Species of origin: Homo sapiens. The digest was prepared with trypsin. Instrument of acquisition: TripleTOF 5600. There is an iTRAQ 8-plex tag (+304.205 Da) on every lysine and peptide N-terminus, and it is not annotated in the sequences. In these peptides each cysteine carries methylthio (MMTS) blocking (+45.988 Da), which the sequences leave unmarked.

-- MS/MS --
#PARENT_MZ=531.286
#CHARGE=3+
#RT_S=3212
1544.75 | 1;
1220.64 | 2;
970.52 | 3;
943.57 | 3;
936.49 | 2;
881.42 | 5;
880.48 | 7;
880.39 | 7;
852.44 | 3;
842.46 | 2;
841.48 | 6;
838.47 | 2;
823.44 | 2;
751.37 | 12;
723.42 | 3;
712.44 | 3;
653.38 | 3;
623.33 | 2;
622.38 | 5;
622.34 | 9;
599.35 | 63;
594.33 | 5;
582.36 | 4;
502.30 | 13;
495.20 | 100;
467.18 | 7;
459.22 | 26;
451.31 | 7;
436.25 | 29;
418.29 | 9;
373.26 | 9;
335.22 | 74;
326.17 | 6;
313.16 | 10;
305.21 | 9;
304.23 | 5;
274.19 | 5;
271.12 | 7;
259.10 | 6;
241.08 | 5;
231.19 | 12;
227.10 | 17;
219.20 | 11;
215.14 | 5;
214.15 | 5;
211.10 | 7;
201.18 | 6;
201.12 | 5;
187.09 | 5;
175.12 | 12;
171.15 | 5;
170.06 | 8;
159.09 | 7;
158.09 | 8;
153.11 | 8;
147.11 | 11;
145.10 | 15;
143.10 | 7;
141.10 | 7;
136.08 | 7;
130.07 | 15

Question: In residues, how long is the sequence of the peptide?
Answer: Residues: 10.

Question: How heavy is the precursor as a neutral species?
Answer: In daltons, 1590.836, from (m/z − 1.00728) × 3.

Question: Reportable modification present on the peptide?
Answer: No, there is none to report.

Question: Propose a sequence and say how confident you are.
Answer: MWEELPEVVR (99%)

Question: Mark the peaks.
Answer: 175.12 [y1]; 373.26 [y3]; 502.30 [y4]; 599.35 [y5]; 712.44 [y6]; 841.48 [y7]; 970.52 [y8]; 436.25 [b1]; 622.34 [b2]; 751.37 [b3]; 158.09 [y1-NH3]; 326.17 [internal-PEV]; 159.09 [imm(W)]; 305.21 [intact tag]

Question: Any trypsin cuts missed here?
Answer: Missed cleavages: none.